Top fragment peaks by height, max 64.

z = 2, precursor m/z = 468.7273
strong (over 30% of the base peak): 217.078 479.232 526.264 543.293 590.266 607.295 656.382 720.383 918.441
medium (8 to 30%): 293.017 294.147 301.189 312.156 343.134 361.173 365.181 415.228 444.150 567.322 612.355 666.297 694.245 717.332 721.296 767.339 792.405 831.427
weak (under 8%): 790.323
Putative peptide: DTIQNAM(ox)K 99%
Chemical formula: C37H65N11O15S
Theoretical neutral mass: 935.4382 Da
Precursor error: +1.9 ppm
Share of listed intensity explained: 62%
Cleavages seen: 5 of 7
Precursor neutral mass: 935.440 Da
Residues the ladder does not order: D1-T2, M7-K8
Peak assignments:
  217.078 b2
  294.147 y2
  301.189 y3-CH4SO
  312.156 b3-H2O
  365.181 y3
  415.228 y4-CH4SO
  479.232 y4
  543.293 y5-CH4SO
  590.266 y5-NH3
  607.295 y5
  720.383 y6

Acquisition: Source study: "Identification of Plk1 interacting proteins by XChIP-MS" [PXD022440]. The sample originates from Xenopus laevis. Proteolysis was carried out with trypsin. Instrument used: TripleTOF 4600.